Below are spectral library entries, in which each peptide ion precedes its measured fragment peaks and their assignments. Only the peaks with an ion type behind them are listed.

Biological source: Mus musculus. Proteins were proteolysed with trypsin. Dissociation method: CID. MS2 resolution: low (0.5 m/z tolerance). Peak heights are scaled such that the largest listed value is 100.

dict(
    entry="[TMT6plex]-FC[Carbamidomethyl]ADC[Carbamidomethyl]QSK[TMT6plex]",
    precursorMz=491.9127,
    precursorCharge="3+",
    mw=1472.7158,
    data={362.26: (4, "b4 2+"), 376.25: (26, "y1"), 442.29: (20, "b5 2+"), 463.23: (28, "y2"), 464.17: (7, "y2 iso1"), 485.96: (100, "precursor-H2O 3+"), 506.35: (13, "b6 2+"), 537.18: (2, "b2"), 540.87: (9, "b7-H2O 2+ or y7-NH3 2+"), 591.41: (7, "y3"), 608.16: (4, "b3"), 723.18: (12, "b4"), 883.18: (3, "b5")}
)
Probability: 99%

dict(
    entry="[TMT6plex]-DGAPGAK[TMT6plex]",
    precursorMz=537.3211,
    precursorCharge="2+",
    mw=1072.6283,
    data={345.13: (8, "b1"), 376.21: (3, "y1"), 402.08: (2, "b2"), 473.17: (100, "b3"), 474.09: (3, "b3 iso1"), 528.41: (10, "precursor-H2O 2+"), 672.22: (2, "y5"), 698.15: (2, "b6"), 729.19: (9, "y6"), 730.25: (1, "y6 iso1")}
)
Probability: 85%

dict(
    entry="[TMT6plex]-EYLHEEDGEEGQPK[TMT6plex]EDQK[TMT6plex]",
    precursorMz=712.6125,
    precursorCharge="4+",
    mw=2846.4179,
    data={386.68: (19, "b4 2+"), 451.34: (30, "b5 2+"), 504.29: (14, "y2"), 515.93: (33, "b6 2+"), 573.42: (51, "b7 2+"), 601.95: (100, "b8 2+ or y6 2+"), 635.14: (21, "b3"), 636.06: (10, "b3 iso1"), 657.39: (9, "b9-H2O 2+"), 666.02: (34, "b9 2+ or y7 2+"), 692.84: (13, "y14 3+"), 694.56: (60, "y8 2+"), 708.17: (19, "precursor-H2O 4+"), 730.76: (21, "b10 2+"), 743.66: (7, "b15 3+"), 759.03: (52, "y9 2+"), 772.24: (14, "b4"), 782.20: (9, "b16 3+"), 814.46: (10, "b12-H2O 2+ or y10-H2O 2+"), 823.25: (36, "b12 2+ or y10 2+"), 852.15: (65, "y11 2+"), 909.60: (48, "y12 2+"), 964.99: (7, "y13-H2O 2+"), 973.74: (15, "y13 2+"), 1038.73: (20, "y14 2+")}
)
Probability: 99%

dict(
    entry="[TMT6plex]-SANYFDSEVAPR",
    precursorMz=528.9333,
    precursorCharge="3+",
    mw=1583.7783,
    data={272.17: (26, "y2"), 329.74: (7, "y6 2+"), 343.17: (57, "y3"), 442.16: (64, "y4"), 443.11: (10, "y4 iso1"), 460.82: (7, "y8 2+"), 464.13: (13, "b6 2+"), 498.63: (14, "b7-H2O 2+"), 502.23: (22, "b3"), 503.10: (7, "b3 iso1"), 507.44: (27, "b7 2+"), 522.90: (59, "precursor-H2O 3+"), 563.24: (69, "b8-H2O 2+"), 571.15: (8, "y5"), 572.30: (53, "b8 2+"), 612.69: (16, "b9-H2O 2+"), 621.72: (100, "b9 2+"), 657.34: (75, "b10 2+"), 665.06: (20, "b4"), 773.08: (12, "y7"), 812.12: (6, "b5"), 927.16: (9, "b6")}
)
Probability: 99%

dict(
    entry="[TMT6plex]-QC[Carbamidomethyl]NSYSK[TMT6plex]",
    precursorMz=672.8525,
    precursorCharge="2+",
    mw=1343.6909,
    data={330.19: (6, "a1"), 358.15: (19, "b1 or y1-H2O"), 376.14: (9, "y1"), 463.24: (19, "y2"), 518.20: (5, "b2"), 609.09: (13, "y3-NH3"), 626.16: (16, "y3"), 632.16: (27, "b3"), 633.04: (6, "b3 iso1"), 664.14: (100, "precursor-H2O 2+"), 713.13: (19, "y4"), 719.03: (12, "b4"), 827.23: (14, "y5"), 882.15: (12, "b5"), 969.24: (11, "b6"), 987.34: (50, "y6"), 988.39: (7, "y6 iso1")}
)
Probability: 99%